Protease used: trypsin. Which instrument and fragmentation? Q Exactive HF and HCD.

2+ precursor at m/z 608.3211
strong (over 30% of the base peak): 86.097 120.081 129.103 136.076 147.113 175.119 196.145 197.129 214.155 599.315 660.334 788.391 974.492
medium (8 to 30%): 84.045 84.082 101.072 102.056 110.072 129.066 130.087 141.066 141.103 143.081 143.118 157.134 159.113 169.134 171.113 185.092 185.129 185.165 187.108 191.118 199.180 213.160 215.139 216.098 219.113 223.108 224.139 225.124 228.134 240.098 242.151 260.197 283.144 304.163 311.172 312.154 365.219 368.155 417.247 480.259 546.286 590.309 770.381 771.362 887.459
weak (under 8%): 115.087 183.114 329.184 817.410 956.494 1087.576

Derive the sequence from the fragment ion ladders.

Since the precursor at m/z 608.3211 has charge 2+, its neutral mass is 1214.628 Da.

y series, read from the C-terminus, starting from water plus a proton (19.018):
y1 175.119: +156.101 = R
y2 304.163: +129.044 = E
y3 417.247: +113.084 = L/I
y4 546.286: +129.039 = E
y5 660.334: +114.048 = N
y6 788.391: +128.057 = Q
y7 887.459: +99.068 = V
y8 974.492: +87.033 = S
y9 1087.576: +113.084 = L/I
Remainder from the last y ion to MH+: 128.06 = Q

Here is the b series, read from the N-terminus and starting from a proton (1.007):
b2 242.151: +241.144 = perhaps L/I + Q (order unknown)
b3 329.184: +87.033 = S

The peptide in the match is QLSVQNEIER, at 1214.626 Da by calculation. The ladders do not distinguish L from I.

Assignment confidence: 0.99
Ion assignments: 84.045: imm E-H2O, 86.097: imm L/I, 101.072: a(1), 102.056: imm E, 159.113: int SV-CO, 175.119: y(1), 187.108: int SV, 214.155: a(2), 224.139: b(2)-H2O, 225.124: b(2)-NH3, 228.134: int VQ, 242.151: b(2), 304.163: y(2), 311.172: b(3)-H2O, 312.154: b(3)-NH3, 329.184: b(3), 417.247: y(3), 546.286: y(4), 599.315: p-H2O++, 660.334: y(5), 770.381: y(6)-H2O, 771.362: y(6)-NH3, 788.391: y(6), 887.459: y(7), 974.492: y(8), 1087.576: y(9)